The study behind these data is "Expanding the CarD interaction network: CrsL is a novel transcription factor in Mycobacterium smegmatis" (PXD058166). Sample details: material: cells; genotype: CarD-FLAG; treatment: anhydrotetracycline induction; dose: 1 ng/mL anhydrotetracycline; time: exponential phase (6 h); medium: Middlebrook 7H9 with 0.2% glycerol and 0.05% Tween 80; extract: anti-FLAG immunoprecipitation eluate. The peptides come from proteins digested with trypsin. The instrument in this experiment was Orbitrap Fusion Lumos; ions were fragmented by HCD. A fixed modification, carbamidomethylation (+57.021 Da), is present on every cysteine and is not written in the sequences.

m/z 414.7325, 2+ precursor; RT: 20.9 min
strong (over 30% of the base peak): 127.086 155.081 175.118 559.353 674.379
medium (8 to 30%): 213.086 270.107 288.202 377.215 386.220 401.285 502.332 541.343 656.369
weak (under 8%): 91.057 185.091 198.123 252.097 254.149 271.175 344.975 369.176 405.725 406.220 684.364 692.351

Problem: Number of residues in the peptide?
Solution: It has 8 residues.

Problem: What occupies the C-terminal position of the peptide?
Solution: Arginine (R)

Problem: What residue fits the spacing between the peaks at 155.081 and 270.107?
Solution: The gap amounts to 115.026; the matching residue is aspartate (D) at residue mass 115.027.

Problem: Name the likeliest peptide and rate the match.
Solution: GPDGTLIR - 99%

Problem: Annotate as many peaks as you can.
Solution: 127.086 a2 | 155.081 b2 | 175.118 y1 | 185.091 int. PD-CO | 213.086 int. PD | 252.097 b3-H2O | 270.107 b3 | 271.175 y2-NH3 | 288.202 y2 | 377.215 y7-H2O++ | 386.220 y7++ | 401.285 y3 | 405.725 parent-H2O++ | 406.220 parent-NH3++ | 502.332 y4 | 541.343 y5-H2O | 559.353 y5 | 656.369 y6-H2O | 674.379 y6

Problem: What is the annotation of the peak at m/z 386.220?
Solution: m/z 386.220 is assigned as y7++, that is, the last 7 residues (PDGTLIR), charge 2+.

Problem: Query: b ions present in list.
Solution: b2 and b3.

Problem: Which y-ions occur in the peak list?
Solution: y1, y2, y3, y4, y5, y6 and y7.

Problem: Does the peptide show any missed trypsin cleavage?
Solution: No.